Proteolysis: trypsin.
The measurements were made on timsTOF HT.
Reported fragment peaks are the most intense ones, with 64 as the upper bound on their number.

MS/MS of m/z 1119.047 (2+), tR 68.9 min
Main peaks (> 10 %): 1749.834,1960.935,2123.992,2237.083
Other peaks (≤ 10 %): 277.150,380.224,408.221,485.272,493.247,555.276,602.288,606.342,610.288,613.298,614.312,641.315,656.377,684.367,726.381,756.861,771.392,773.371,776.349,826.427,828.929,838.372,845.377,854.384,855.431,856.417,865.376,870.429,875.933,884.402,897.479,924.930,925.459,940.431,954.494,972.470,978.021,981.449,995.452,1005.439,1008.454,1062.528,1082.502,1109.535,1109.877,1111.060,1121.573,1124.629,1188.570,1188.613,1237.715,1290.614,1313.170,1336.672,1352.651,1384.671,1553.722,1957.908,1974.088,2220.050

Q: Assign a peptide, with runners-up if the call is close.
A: IYPNPVSDYAYVEIGFDFK (near certain, 99%)

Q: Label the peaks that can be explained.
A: 613.298: y5, 726.381: y6, 855.431: y7, 954.494: y8, 1188.613: y10, 1553.722: y13, 1749.834: y15, 1960.935: y17, 2123.992: y18, 277.150: b2, 684.367: b6, 771.392: b7, 972.470: y17-NH3 2+, 656.377: a6, 2237.083: precursor, 408.221: PNPV internal

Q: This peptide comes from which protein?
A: T9SS C-terminal target domain-containing protein (D1632_07755, A0A3M7LC12), residues 447 to 465 (not unique: other genes encoding it, 8).